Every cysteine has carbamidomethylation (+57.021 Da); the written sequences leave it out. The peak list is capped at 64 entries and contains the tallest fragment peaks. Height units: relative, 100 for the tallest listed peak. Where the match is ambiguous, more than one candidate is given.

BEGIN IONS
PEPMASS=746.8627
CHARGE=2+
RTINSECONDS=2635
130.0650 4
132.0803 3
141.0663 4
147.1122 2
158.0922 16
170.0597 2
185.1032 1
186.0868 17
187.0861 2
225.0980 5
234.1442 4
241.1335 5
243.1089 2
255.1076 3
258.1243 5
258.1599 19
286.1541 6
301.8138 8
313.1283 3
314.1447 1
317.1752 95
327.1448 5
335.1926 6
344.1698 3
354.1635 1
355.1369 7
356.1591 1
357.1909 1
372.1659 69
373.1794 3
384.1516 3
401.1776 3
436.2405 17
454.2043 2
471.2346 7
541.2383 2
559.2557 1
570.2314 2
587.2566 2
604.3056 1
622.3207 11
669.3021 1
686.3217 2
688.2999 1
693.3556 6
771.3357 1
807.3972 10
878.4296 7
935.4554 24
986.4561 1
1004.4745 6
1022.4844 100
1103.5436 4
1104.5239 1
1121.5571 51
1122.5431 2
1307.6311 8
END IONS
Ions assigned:
mz,ion
147.11,y1
234.14,y2
335.19,y3
436.24,y4
622.32,y5
693.36,y6
807.40,y7
878.43,y8
935.46,y9
1022.48,y10
1121.56,y11
1307.63,y12
186.09,b2
372.17,b3
471.23,b4
686.32,b7
604.31,y5-H2O
1004.47,y10-H2O
1103.54,y11-H2O
1104.52,y11-NH3
355.14,b3-NH3
454.20,b4-NH3
541.24,b5-NH3
669.30,b7-NH3
158.09,a2
344.17,a3
243.11,int GAN
258.12,int AW
258.16,int WV-CO
286.15,int WV
314.14,int GANA
357.19,int AWV
First choice: NAWVSGANAWTTSK (prob. 0.99)
Modifications: none
Precursor error: +0.1 ppm
Intensity explained: 72%
Bonds covered: 12 of 13
Neutral mass: 1491.711 Da

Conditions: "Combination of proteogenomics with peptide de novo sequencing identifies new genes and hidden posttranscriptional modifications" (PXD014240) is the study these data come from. The sample comes from Sordaria macrospora. Sample details: strain: R19027 (wild type); genotype: wild type; genome: PRJNA391581; material: mycelium; time: 7 days; medium: BMM liquid medium; method: trypsin digestion, pH 8. The protein sample was treated with trypsin for digestion.